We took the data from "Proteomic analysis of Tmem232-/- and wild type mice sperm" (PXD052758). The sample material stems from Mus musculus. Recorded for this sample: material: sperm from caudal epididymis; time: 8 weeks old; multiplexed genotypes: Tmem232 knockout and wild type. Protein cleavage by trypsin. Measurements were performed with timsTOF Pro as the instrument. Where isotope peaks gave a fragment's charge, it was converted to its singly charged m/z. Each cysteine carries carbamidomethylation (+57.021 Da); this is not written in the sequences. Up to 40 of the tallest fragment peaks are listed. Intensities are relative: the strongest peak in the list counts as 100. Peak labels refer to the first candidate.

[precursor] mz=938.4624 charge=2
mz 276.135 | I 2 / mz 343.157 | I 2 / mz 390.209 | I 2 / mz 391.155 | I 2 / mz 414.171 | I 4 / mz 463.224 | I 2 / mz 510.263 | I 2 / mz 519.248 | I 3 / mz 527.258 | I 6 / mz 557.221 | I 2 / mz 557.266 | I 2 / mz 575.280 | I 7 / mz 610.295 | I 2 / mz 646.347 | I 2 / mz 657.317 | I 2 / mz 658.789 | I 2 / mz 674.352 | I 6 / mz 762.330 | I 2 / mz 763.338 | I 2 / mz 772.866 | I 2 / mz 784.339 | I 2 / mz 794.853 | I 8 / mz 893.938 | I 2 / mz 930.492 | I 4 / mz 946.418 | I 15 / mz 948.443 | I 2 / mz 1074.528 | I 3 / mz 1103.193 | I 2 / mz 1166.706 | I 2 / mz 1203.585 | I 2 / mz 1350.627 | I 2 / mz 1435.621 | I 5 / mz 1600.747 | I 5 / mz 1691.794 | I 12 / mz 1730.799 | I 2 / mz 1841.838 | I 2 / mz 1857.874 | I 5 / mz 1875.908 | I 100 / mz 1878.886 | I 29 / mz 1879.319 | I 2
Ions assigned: {"y3 +WGK": 390.209, "y4 +E": 519.248, "y6 +QD": 762.330, "y8 +PS": 946.418, "y9 +K": 1074.528, "y13²⁺": 772.866, "y14 +F": 1691.794, "b5": 575.280, "b6 +V": 674.352, "b8 +QK": 930.492, "y15-H2O²⁺": 893.938, "b5-H2O": 557.266, "b6-NH3": 657.317, "a6": 646.347, "precursor": 1875.908, "internal QDV": 343.157, "internal FQD": 391.155}
Best hit: ALFQDVQKPSQDEWGK (confidence 0.99)
Formula: C84H126N22O27 | Precursor mass error: -3.2 ppm | Explained intensity: 65% | Bond coverage: 9 of 15 | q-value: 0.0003 | Observed mass: 1874.910 Da